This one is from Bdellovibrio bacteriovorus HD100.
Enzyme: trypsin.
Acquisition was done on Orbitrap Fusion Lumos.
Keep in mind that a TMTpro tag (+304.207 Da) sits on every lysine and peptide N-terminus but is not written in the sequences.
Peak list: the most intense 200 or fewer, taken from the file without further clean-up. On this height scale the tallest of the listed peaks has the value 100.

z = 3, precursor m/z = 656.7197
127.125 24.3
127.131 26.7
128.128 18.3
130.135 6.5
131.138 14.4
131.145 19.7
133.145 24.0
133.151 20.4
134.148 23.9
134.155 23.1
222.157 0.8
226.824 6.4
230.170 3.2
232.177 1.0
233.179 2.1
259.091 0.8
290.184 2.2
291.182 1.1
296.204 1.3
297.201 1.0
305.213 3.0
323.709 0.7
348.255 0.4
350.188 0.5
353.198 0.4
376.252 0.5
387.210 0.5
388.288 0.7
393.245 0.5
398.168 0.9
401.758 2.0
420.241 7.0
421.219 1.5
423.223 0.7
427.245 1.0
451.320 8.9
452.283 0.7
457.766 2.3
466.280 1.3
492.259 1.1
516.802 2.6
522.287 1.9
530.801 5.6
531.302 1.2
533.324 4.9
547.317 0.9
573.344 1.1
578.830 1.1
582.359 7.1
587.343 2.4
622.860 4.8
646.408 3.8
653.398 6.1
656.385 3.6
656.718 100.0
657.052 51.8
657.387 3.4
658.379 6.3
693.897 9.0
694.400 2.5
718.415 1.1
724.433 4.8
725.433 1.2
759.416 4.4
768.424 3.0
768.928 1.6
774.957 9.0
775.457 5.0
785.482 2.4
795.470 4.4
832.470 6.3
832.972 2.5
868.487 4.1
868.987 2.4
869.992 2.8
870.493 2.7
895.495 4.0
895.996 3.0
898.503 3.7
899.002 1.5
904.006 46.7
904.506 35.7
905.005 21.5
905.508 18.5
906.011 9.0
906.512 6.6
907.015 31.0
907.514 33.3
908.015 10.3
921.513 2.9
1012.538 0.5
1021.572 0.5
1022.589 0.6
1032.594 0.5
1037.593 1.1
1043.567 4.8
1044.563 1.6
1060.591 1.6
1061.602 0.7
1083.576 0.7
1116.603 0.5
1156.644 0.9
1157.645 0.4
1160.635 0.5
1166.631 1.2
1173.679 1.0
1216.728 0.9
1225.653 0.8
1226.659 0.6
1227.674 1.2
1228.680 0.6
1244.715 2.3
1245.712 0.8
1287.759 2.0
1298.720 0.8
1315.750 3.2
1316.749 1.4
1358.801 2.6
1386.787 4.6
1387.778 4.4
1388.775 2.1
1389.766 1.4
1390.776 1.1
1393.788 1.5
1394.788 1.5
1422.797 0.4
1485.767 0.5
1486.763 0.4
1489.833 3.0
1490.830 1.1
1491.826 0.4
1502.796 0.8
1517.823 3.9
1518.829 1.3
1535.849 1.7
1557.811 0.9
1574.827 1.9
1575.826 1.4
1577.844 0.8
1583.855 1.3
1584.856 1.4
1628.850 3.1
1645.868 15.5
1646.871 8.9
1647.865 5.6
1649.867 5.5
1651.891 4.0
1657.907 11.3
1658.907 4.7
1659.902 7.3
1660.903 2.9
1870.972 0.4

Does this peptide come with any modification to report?
None.

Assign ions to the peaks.
451.320: y1 +K; 582.359: y2 +M; 653.398: y3 +A; 724.433: y4 +A; 795.470: y5 +A; 1037.593: y7 +EL; 1166.631: y8 +E; 718.415: y10^2 +IR; 774.957: y11^2 +I; 420.241: b1 +D; 533.324: b2 +I; 646.408: b3 +I; 401.758: b4^2 +R; 466.280: b5^2 +E; 1060.591: b6 +E; 530.801: b6^2; 1173.679: b7 +L; 587.343: b7^2; 1244.715: b8 +A; 622.860: b8^2; 1315.750: b9 +A; 658.379: b9^2; 1386.787: b10 +A; 693.897: b10^2; 1517.823: b11 +M; 759.416: b11^2; 785.482: b4-17; 393.245: b4-17^2; 457.766: b5-17^2; 1043.567: b6-17; 522.287: b6-17^2; 1156.644: b7-17; 578.830: b7-17^2; 1298.720: b9-17; 1032.594: a6; 1287.759: a9; 1358.801: a10; 1489.833: a11; 656.718: precursor^3; 305.213: intact tag; 127.125: tag reporter; 127.131: tag reporter; 128.128: tag reporter; 130.135: tag reporter; 131.138: tag reporter; 131.145: tag reporter; 133.145: tag reporter; 133.151: tag reporter; 134.148: tag reporter; 134.155: tag reporter; 531.302: b6^2 13C; 657.052: precursor^3 13C; 657.387: precursor^3 13C2; 694.400: b10^2 13C; 725.433: y4 13C; 775.457: y11^2 13C; 1044.563: b6-17 13C; 1061.602: b6 13C; 1157.645: b7-17 13C; 1245.712: b8 13C; 1316.749: b9 13C; 1490.830: a11 13C; 1491.826: a11 13C2; 1518.829: b11 13C

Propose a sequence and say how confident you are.
#1 DIIREELAAAMK - near certain, 99%

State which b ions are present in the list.
b1, b2, b3, b4, b5, b6, b7, b8, b9, b10 and b11.

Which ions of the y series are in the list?
y1, y2, y3, y4, y5, y7, y8, y10 and y11.